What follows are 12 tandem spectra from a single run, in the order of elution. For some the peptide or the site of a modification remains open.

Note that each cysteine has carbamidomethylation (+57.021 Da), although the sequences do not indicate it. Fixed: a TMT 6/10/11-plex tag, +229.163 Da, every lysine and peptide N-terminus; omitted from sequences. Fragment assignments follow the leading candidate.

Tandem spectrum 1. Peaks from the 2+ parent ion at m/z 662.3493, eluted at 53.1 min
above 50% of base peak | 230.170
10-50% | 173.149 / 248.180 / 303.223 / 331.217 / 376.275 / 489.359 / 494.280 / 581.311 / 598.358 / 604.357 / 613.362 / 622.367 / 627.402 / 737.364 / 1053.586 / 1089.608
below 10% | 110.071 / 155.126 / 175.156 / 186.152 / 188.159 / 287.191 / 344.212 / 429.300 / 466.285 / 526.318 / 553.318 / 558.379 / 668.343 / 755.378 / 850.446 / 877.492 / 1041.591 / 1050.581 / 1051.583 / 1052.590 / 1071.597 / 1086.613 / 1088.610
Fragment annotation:
376.275  y1 +K
489.359  y2 +L
331.217  b1 +T
494.280  b2 +Y
581.311  b3 +S
668.343  b4 +S
558.379  y3-H3PO4
737.364  b5-H3PO4
850.446  b6-H3PO4
303.223  a1
466.285  a2
553.318  a3
613.362  precursor-H3PO4^2
230.170  intact tag
Putative peptide: TYSSS[+79.9663]LK - very strong, 98%
Theoretical neutral mass: 1322.6889 Da
Precursor error: -3.6 ppm
Share of listed intensity explained: 52%
Residues the ladder does not order: none

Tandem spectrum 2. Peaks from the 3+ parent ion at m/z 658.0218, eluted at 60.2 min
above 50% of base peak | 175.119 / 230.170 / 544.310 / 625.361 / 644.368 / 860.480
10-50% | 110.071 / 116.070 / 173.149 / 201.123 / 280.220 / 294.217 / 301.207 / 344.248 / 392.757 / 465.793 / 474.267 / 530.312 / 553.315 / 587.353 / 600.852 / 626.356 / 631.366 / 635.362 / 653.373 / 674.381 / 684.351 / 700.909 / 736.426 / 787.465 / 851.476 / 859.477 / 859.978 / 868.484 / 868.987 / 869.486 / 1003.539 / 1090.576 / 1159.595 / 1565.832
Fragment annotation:
175.119  y1 +R
474.267  y4 +AVE
587.353  y5 +L
674.381  y6 +S
787.465  y7 +I
1003.539  y9 +SE
1090.576  y10 +S
294.217  b1^2 +K
1159.595  y11-H3PO4
392.757  b3-H3PO4^2
544.310  b6-H3PO4^2
600.852  b7-H3PO4^2
644.368  b8-H3PO4^2
684.351  b8-H2O^2
700.909  b9-H3PO4^2
736.426  b10-H3PO4^2
625.361  precursor-H3PO4^3
201.123  internal IS
230.170  intact tag
Putative peptide: KQS[+79.9663]SSEISLAVER - very strong, 99%
Theoretical neutral mass: 1971.0444 Da
Precursor error: -0.4 ppm
Share of listed intensity explained: 56%
Residues the ladder does not order: Q2-S3, S5-E6, A10-E12

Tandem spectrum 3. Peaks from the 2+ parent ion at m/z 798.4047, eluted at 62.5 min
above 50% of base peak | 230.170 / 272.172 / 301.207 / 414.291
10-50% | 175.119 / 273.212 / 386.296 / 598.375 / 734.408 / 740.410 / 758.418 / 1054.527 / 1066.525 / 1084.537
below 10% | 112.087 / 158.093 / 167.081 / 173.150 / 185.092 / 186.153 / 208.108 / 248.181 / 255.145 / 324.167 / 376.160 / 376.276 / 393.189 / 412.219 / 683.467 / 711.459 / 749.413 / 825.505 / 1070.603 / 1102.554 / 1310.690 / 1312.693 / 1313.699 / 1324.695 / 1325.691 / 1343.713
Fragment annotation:
175.119  y1 +R
272.172  y2 +P
301.207  b1 +A
414.291  b2 +L
598.375  b4 +PS
711.459  b5 +L
825.505  b6 +N
1070.603  b9 +TGS
158.093  y1-NH3
255.145  y2-NH3
1084.537  y11-H3PO4
273.212  a1
386.296  a2
683.467  a5
749.413  precursor-H3PO4^2
167.081  internal PS-H2O
185.092  internal PS
412.219  internal PSLN
112.087  imm(R-NH3)
230.170  intact tag
Putative peptide: ALPSLNTGSSS[+79.9663]PR - strong, 90%
Theoretical neutral mass: 1594.7919 Da
Precursor error: +1.9 ppm
Share of listed intensity explained: 74%
Residues the ladder does not order: P3-S4, T7-S9, S10-S11

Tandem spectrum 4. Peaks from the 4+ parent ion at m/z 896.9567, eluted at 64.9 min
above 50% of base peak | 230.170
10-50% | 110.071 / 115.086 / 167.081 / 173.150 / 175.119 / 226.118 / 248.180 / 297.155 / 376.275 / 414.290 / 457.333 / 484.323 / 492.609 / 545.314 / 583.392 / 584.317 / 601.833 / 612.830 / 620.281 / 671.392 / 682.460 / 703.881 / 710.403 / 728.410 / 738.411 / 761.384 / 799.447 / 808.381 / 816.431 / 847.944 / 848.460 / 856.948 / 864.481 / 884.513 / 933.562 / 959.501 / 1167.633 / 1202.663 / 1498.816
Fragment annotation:
175.119  y1 +R
484.323  y4 +PVL
583.392  y5 +V
682.460  y6 +V
933.562  y8 +NH
1202.663  y11 +PGD
601.833  y11^2
1498.816  y14 +PQA
884.513  b7
1167.633  b10 +PGE
584.317  b10^2
612.830  b11^2 +G
703.881  b13-H3PO4^2
816.431  b15-H3PO4^2
959.501  b18-H3PO4^2
226.118  internal APG
297.155  internal QAP
620.281  internal PGDNHV
110.071  imm(H)
230.170  intact tag
Putative peptide: RVASGPSPGEGIS[+79.9663]PQSAQAPQAPGDNHVVPVLR - strong, 90%
Theoretical neutral mass: 3583.8099 Da
Precursor error: -3.4 ppm
Share of listed intensity explained: 58%
Residues the ladder does not order: R1-S7, P8-E10, I12-A19, P20-A22, P23-D25, N26-H27, P30-L32

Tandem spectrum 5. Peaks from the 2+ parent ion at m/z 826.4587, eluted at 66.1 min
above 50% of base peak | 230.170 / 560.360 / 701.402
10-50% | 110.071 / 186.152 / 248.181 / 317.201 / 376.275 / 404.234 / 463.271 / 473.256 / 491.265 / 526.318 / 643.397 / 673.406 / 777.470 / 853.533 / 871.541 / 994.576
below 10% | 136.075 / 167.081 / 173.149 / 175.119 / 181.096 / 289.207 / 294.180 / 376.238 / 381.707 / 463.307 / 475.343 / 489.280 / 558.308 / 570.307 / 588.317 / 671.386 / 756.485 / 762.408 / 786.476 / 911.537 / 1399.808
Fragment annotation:
376.275  y1 +K
463.307  y2 +S
560.360  y3 +P
317.201  b1 +S
404.234  b2 +S
491.265  b3 +S
588.317  b4 +P
701.402  b5 +I
911.537  b7 +PL
643.397  y4-H3PO4
756.485  y5-H3PO4
853.533  y6-H3PO4
473.256  b3-H2O
570.307  b4-H2O
994.576  b8-H3PO4
289.207  a1
376.238  a2
463.271  a3
673.406  a5
777.470  precursor-H3PO4^2
230.170  intact tag
Putative peptide: SSSPIPLT[+79.9663]PSK - very strong, 99%
Theoretical neutral mass: 1650.8999 Da
Precursor error: +1.8 ppm
Share of listed intensity explained: 77%
Residues the ladder does not order: P6-L7

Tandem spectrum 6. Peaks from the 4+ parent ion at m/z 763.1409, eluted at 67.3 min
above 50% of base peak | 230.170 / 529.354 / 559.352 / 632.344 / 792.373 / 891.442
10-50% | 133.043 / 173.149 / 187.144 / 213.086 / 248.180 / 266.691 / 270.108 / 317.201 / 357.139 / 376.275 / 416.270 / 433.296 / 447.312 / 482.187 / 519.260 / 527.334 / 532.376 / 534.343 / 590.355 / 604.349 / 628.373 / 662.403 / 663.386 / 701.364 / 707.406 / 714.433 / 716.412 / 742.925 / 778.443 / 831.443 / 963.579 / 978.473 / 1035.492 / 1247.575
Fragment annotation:
376.275  y1 +K
433.296  y2 +G
663.386  y4 +TE
559.352  y6^2 +PK
519.260  b3 +DSS
632.344  b4 +L
792.373  b5 +C
891.442  b6 +V
978.473  b7 +S
1035.492  b8 +G
416.270  y2-NH3
716.412  y10-H3PO4^2
1247.575  b10-H2O
317.201  a1
604.349  a4
133.043  imm(C(cam))
230.170  intact tag
Putative peptide: DSSLCVSGETLAAGTSS[+79.9663]PKTEGK - weak, 60%; else DSSLCVSGETLAAGTS[+79.9663]SPKTEGK - very weak, 20%; else DSSLCVSGETLAAGT[+79.9663]SSPKTEGK - very weak, 15%
Localization is not certain.

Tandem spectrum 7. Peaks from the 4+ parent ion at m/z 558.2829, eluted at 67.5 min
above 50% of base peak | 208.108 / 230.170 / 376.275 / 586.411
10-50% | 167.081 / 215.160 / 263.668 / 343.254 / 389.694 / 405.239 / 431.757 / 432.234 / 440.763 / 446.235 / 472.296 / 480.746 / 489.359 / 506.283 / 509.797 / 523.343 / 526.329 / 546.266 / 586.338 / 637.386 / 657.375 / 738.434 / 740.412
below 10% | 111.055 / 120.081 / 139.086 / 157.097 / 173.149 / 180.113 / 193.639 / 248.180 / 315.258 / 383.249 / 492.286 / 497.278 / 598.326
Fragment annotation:
376.275  y1 +K
489.359  y2 +I
586.411  y3 +P
193.639  b1^2 +R
389.694  b5^2
446.235  b6^2 +L
526.329  b3-H3PO4
263.668  b3-H3PO4^2
440.763  b7-H3PO4^2
480.746  b7-H2O^2
506.283  b8-H3PO4^2
546.266  b8-H2O^2
598.326  b10-H3PO4^2
230.170  intact tag
Putative peptide: RAS[+79.9663]PGLSMPSSS[+79.9663]PPIK - moderate, 65%; else RAS[+79.9663]PGLS[+79.9663]MPSSSPPIK - very weak, 20%; else RAS[+79.9663]PGLSMPSS[+79.9663]SPPIK - very weak, 10%
Localization is not certain.

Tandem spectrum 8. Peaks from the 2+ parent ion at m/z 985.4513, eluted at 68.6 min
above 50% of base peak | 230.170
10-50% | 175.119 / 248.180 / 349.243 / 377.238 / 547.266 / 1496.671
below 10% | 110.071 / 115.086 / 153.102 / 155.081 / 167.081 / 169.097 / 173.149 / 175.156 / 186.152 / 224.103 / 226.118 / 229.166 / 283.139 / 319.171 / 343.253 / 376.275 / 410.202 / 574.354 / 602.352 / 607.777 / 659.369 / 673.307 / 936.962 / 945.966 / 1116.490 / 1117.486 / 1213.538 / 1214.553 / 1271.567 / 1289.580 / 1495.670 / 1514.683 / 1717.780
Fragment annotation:
175.119  y1 +R
319.171  y3 +GS
547.266  y5 +PM
377.238  b1 +F
602.352  b3 +PQ
659.369  b4 +G
673.307  y7-H3PO4
1116.490  y11-H3PO4
1213.538  y12-H3PO4
1495.670  y15-H3PO4
349.243  a1
574.354  a3
283.139  internal PQG
410.202  internal PPSQ
230.170  intact tag
1117.486  y11-H3PO4+i
Putative peptide: FPQGPPSQMGS[+79.9663]PMGSR - strong, 95%
Theoretical neutral mass: 1968.8790 Da
Precursor error: +4.6 ppm
Share of listed intensity explained: 60%
Residues the ladder does not order: P2-Q3, P5-S11, P12-M13, G14-S15

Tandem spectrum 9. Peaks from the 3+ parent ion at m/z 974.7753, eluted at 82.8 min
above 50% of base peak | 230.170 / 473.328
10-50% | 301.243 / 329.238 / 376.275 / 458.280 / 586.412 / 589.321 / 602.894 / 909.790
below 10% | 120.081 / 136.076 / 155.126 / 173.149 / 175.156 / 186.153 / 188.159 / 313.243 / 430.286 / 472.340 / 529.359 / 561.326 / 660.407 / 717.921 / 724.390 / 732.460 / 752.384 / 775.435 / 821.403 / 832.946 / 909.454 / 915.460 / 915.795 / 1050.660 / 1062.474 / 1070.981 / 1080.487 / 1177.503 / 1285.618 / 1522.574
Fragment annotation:
376.275  y1 +K
473.328  y2 +P
586.412  y3 +L
472.340  y4^2 +K
529.359  y5^2 +N
602.894  y6^2 +F
660.407  y7^2 +D
717.921  y8^2 +D
775.435  y9^2 +D
832.946  y10^2 +D
329.238  b1 +V
458.280  b2 +E
589.321  b3 +M
752.384  b4 +Y
821.403  b5-H3PO4
301.243  a1
430.286  a2
561.326  a3
724.390  a4
732.460  internal FNKL
120.081  imm(F)
136.076  imm(Y)
230.170  intact tag
Putative peptide: VEMYS[+79.9663]GS[+79.9663]DDDDDFNKLPK - very strong, 99%
Theoretical neutral mass: 2921.3052 Da
Precursor error: -0.4 ppm
Share of listed intensity explained: 81%
Residues the ladder does not order: S5-D8

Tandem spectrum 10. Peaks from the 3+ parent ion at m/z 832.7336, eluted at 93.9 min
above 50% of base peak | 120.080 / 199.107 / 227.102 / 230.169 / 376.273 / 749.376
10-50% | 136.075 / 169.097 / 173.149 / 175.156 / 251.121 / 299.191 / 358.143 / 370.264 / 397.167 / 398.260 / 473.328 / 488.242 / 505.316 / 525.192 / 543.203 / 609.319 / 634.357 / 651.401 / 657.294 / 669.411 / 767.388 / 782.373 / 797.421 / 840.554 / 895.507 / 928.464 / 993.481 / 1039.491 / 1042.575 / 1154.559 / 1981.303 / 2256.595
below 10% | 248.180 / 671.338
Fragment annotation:
376.273  y1 +K
505.316  y2 +E
634.357  y3 +E
797.421  y4 +Y
928.464  y5 +M
1154.559  y7 +PE
397.167  b1 +S[+79.9663]
609.319  b3 +VI
767.388  b5 +GT
993.481  b7 +PE
1039.491  y6-H2O
398.260  b2-H3PO4
669.411  b5-H3PO4
749.376  b5-H2O
895.507  b7-H3PO4
1042.575  b8-H3PO4
169.097  internal AP
199.107  internal TP
227.102  internal PE
358.143  internal PEM
120.080  imm(F)
136.075  imm(Y)
230.169  intact tag
Putative peptide: S[+79.9663]VIGTPEFMAPEMYEEK - very strong, 99%
Theoretical neutral mass: 2495.1771 Da
Precursor error: +0.7 ppm
Share of listed intensity explained: 77%
Residues the ladder does not order: V2-I3, G4-T5, P6-E7, F8-A10, P11-E12

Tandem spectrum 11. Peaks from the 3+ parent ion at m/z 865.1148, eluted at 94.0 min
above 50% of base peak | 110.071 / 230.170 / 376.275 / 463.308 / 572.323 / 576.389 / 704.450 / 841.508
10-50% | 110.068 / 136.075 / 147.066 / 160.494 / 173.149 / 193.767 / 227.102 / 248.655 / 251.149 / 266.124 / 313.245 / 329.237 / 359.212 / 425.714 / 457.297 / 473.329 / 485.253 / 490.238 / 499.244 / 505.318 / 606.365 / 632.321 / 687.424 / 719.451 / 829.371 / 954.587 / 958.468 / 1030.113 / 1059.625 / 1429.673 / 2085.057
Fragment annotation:
376.275  y1 +K
463.308  y2 +S
576.389  y3 +L
704.450  y4 +Q
841.508  y5 +H
954.587  y6 +I
329.237  b1 +V
457.297  b2 +Q
572.323  b3 +D
687.424  y4-NH3
251.149  internal IH
266.124  internal HQ
110.071  imm(H)
230.170  intact tag
Putative peptide: VQDTS[+79.9663]NTGLGEDIIHQLSK - weak, 45%; else VQDT[+79.9663]SNTGLGEDIIHQLSK - very weak, 30%; else VQDTSNT[+79.9663]GLGEDIIHQLSK - very weak, 20%
Localization is not certain.

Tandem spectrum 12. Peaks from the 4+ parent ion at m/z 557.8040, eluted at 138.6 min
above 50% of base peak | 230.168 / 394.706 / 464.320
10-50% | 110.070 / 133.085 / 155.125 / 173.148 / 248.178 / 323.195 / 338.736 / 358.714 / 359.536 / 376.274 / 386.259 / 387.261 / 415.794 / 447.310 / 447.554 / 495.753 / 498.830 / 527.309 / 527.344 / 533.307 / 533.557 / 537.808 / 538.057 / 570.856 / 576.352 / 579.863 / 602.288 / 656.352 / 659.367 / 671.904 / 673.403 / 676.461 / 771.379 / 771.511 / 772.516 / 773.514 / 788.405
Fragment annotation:
376.274  y1 +K
415.794  y3^2 +PK
464.320  y4^2 +P
788.405  b5
394.706  b5^2
495.753  b7^2 +TT
498.830  y5-H3PO4^2
527.344  y6-H3PO4^2
570.856  y7-H3PO4^2
671.904  y9-H3PO4^2
527.309  b3-NH3
656.352  b4-NH3
771.379  b5-NH3
602.288  b10-H3PO4^2
533.307  precursor-H3PO4^4
230.168  intact tag
533.557  precursor-H3PO4^4+i
Putative peptide: RASEDTTSGS[+79.9663]PPKK - strong, 95%
Theoretical neutral mass: 2227.1818 Da
Precursor error: +2.3 ppm
Share of listed intensity explained: 58%
Residues the ladder does not order: R1-D5, S8-S10, P12-K13

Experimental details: Organism of origin: Homo sapiens. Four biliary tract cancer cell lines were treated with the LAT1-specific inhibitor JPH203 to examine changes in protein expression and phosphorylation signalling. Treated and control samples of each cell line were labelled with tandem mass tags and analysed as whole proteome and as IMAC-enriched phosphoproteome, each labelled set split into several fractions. Protein digestion was performed with trypsin. The measurements were made on Q Exactive.